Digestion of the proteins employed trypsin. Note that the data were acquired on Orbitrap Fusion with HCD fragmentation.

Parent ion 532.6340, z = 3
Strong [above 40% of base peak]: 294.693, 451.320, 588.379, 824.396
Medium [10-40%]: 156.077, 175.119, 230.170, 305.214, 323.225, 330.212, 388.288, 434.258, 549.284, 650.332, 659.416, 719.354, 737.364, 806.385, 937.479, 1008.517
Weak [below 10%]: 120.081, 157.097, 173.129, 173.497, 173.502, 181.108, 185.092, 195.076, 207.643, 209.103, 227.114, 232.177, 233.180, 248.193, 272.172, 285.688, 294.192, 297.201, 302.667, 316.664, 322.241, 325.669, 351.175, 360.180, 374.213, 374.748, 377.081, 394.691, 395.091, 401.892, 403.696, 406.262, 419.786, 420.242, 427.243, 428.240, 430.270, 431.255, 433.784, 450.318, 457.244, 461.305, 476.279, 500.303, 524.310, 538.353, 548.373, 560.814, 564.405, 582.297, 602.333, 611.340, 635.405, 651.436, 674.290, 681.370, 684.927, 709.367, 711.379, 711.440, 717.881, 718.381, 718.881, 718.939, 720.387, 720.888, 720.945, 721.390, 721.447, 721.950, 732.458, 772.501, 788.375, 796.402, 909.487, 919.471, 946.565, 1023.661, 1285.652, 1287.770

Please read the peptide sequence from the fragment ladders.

Taking the precursor at m/z 532.6340 with its charge of 3+, we get a neutral mass of 1594.880 Da.

y ions in order from the C-terminus, measured from water plus a proton (19.018):
y1 451.320: +432.302 = K(+304.21)
y2 588.379: +137.059 = H
y3 659.416: +71.037 = A
y4 772.501: +113.085 = L/I
y6 946.565: +174.064 = tentatively S + S
MH+ - last y ion: 649.32 = an unresolved gap

The b series goes from the N-terminus, and its starting value is a proton (1.007):
b1 434.258: +433.251 = E with the terminal +304.21
b2 549.284: +115.026 = D
b3 650.332: +101.048 = T
b4 737.364: +87.032 = S
b5 824.396: +87.032 = S
b6 937.479: +113.083 = L/I
b7 1008.517: +71.038 = A
The last b ion falls 569.36 short of MH+ minus water, which corresponds to a gap consistent with H + K(+304.21)

Assigned peptide [+304.2071]-EDTSSLAHK[+304.2071], theoretical mass 1594.881 Da. The masses do not tell L from I, so that choice is not read from the ladders.

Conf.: 99%
Matched peaks:
mz,ion
181.108,internal-AH-CO
209.103,internal-AH
294.693,y2²⁺
305.214,tag ion
330.212,y3²⁺
406.262,a1
430.270,y5²⁺
434.258,b1
451.320,y1
524.310,y7²⁺
549.284,b2
588.379,y2
650.332,b3
659.416,y3
709.367,a4
719.354,b4-H2O
737.364,b4
772.501,y4
796.402,a5
806.385,b5-H2O
824.396,b5
909.487,a6
919.471,b6-H2O
937.479,b6
946.565,y6
1008.517,b7